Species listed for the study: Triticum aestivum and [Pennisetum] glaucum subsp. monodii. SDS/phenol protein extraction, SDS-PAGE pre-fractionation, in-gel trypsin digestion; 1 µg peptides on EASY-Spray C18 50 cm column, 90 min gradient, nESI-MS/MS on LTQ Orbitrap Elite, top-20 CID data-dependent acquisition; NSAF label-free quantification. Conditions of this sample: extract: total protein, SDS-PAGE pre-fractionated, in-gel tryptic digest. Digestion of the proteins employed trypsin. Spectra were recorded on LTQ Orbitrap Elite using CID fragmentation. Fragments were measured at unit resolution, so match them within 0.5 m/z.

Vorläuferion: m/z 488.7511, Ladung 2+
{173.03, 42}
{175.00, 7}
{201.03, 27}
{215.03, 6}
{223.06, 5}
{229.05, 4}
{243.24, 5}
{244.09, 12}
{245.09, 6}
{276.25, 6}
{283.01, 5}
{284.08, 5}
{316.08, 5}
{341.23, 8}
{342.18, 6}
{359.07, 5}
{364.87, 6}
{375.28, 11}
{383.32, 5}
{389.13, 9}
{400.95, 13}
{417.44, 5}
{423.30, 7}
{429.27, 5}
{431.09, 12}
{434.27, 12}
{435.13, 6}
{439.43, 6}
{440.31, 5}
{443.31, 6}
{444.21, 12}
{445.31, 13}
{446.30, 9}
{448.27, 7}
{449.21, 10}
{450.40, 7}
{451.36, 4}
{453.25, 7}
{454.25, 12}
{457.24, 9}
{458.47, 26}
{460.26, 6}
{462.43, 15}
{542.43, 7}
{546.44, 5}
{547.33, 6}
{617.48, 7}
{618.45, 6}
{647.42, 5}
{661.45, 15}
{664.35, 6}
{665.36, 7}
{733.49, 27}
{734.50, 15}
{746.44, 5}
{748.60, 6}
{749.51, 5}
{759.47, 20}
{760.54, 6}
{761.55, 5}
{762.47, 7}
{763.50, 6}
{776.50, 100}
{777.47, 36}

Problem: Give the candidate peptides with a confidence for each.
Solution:
1. SLDDK(carb)VEK (confidence 0.90)

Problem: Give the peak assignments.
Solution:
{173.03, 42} a2
{175.00, 7} n/a
{201.03, 27} b2
{215.03, 6} n/a
{223.06, 5} n/a
{229.05, 4} n/a
{243.24, 5} n/a
{244.09, 12} n/a
{245.09, 6} n/a
{276.25, 6} y2
{283.01, 5} n/a
{284.08, 5} n/a
{316.08, 5} b3
{341.23, 8} n/a
{342.18, 6} n/a
{359.07, 5} n/a
{364.87, 6} n/a
{375.28, 11} y3
{383.32, 5} n/a
{389.13, 9} n/a
{400.95, 13} n/a
{417.44, 5} n/a
{423.30, 7} n/a
{429.27, 5} n/a
{431.09, 12} b4
{434.27, 12} n/a
{435.13, 6} n/a
{439.43, 6} n/a
{440.31, 5} n/a
{443.31, 6} n/a
{444.21, 12} n/a
{445.31, 13} y7(2+)
{446.30, 9} n/a
{448.27, 7} n/a
{449.21, 10} n/a
{450.40, 7} n/a
{451.36, 4} n/a
{453.25, 7} n/a
{454.25, 12} n/a
{457.24, 9} n/a
{458.47, 26} n/a
{460.26, 6} n/a
{462.43, 15} n/a
{542.43, 7} n/a
{546.44, 5} y4
{547.33, 6} n/a
{617.48, 7} n/a
{618.45, 6} n/a
{647.42, 5} n/a
{661.45, 15} y5
{664.35, 6} n/a
{665.36, 7} n/a
{733.49, 27} n/a
{734.50, 15} n/a
{746.44, 5} n/a
{748.60, 6} n/a
{749.51, 5} n/a
{759.47, 20} y6-NH3
{760.54, 6} y6-NH3 isotope
{761.55, 5} n/a
{762.47, 7} n/a
{763.50, 6} n/a
{776.50, 100} y6
{777.47, 36} y6 isotope

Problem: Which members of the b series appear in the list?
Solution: b2, b3 and b4.

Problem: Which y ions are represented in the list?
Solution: y2, y3, y4, y5, y6 and y7.

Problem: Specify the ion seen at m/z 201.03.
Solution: At m/z 201.03: b2, corresponding to the first 2 residues (SL), charge 1+.